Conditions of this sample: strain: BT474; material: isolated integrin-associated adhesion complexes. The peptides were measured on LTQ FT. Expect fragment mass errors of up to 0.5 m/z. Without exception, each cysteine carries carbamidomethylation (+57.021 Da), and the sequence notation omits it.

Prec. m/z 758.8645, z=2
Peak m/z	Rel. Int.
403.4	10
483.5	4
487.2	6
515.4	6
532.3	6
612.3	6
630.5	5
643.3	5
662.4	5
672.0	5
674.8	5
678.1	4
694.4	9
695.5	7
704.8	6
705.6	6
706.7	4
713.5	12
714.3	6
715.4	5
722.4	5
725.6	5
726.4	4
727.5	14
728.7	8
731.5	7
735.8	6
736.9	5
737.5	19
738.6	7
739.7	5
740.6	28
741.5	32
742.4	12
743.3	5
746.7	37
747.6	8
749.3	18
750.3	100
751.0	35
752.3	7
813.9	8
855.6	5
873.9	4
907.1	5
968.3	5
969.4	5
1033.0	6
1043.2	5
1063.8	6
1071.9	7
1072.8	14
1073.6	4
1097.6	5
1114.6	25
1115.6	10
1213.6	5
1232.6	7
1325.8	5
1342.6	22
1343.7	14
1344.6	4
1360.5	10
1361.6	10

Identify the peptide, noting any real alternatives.
RQTYLCYEVER
Reliability: 99%

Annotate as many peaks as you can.
y3+	403.4
b5+	662.4
p-H2O++	750.3
b8-NH3+	1097.6
b8+	1114.6
b8+ isotope	1115.6
b9+	1213.6
y9+	1232.6
b10+	1342.6
b10+ isotope	1343.7
y10+	1360.5
y10+ isotope	1361.6

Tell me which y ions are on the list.
y3, y9 and y10.

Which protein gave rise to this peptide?
DNA dC->dU-editing enzyme APOBEC-3B (APOBEC3B, Q9UH17), residues 212 to 222.

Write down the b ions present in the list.
b5, b8, b9 and b10.

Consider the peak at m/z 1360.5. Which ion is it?
The peak at m/z 1360.5 comes from y10+, that is, the last 10 residues (QTYLCYEVER), charge 1+.